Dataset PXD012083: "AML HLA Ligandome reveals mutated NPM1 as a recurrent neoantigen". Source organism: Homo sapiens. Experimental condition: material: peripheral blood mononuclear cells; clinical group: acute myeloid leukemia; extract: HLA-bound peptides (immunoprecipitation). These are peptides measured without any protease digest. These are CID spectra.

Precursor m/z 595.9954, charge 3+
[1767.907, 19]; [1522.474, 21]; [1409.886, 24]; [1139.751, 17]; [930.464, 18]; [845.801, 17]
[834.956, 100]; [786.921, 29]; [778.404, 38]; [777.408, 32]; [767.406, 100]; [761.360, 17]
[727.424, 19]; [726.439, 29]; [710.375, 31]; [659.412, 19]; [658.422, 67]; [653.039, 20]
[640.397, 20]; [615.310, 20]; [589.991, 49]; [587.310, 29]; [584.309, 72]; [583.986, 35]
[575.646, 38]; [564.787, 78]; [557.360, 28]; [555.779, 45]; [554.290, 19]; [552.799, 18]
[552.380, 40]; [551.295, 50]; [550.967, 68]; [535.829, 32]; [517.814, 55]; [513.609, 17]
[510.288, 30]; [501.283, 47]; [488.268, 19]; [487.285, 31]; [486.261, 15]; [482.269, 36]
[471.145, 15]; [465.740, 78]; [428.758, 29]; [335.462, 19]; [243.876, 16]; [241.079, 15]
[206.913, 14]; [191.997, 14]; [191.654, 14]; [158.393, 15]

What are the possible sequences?
TLKLTTPTYGDLNHLV
Est. probability: 99%

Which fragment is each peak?
834.956 is b_15++, 767.406 is y_7+, 465.740 is y_8++, 564.787 is y_10++, 658.422 is b_6+, 589.991 is p-H2O+++, 501.283 is b_9-H2O++, 555.779 is y_10-H2O++, 778.404 is b_14++, 482.269 is y_4+, 777.408 is y_14-H2O++, 710.375 is y_6+, 510.288 is b_9++, 587.310 is b_11-H2O++, 428.758 is b_8++, 557.360 is b_5+, 615.310 is y_11++, 640.397 is b_6-H2O+, 930.464 is y_8+

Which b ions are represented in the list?
b5, b6, b8, b9, b14 and b15.

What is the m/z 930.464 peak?
Peak at m/z 930.464, assigned y_8+: the last 8 residues (YGDLNHLV), charge 1+.

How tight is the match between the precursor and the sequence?
Calc. m/z 595.9964, error -1.6 ppm.

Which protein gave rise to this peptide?
Tubulin beta-4A chain (TUBB4A, P04350), residues 214 to 229 (other genes whose proteins hold it: 6).